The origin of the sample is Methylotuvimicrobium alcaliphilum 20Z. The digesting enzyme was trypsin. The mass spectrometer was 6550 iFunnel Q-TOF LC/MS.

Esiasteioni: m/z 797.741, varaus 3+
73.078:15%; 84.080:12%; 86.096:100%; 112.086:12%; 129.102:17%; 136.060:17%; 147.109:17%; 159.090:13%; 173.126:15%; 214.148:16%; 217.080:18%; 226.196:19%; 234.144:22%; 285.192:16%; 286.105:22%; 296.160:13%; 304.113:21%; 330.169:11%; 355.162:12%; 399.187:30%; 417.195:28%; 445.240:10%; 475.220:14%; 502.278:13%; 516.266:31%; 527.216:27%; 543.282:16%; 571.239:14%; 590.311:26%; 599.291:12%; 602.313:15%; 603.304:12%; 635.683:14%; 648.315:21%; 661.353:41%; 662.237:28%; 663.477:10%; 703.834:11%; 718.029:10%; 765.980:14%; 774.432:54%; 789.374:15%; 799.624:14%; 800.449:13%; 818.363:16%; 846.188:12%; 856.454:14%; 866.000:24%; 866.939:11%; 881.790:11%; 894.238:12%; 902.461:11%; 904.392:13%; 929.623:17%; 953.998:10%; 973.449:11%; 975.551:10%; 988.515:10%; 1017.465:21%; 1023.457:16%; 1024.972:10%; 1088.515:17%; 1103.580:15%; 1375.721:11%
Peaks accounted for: Imm-K-NH3 (84.080), Imm-L/I (86.096), y1-H2O (129.102), b2 (217.080), y2 (234.144), b3-H2O (286.105), b3 (304.113), b4-H2O (399.187), b4 (417.195), b5 (516.266), y5 (590.311), b6 (603.304), y6 (661.353), y7 (774.432), b9 (904.392), b10 (1017.465), b11 (1088.515), y10 (1103.580)
Top candidate: DTSLVSDDAIASIESIIAQIDSK
ID confidence: almost certain
Could also be: none in contention
Formula: C101H171N25O41 | Share of listed intensity explained: 43% | Measured neutral mass: 2390.201 Da | Residues whose order the peaks leave open: D1-T2, D7-A9, S12-I13, E14-I16, Q19-D21, S22-K23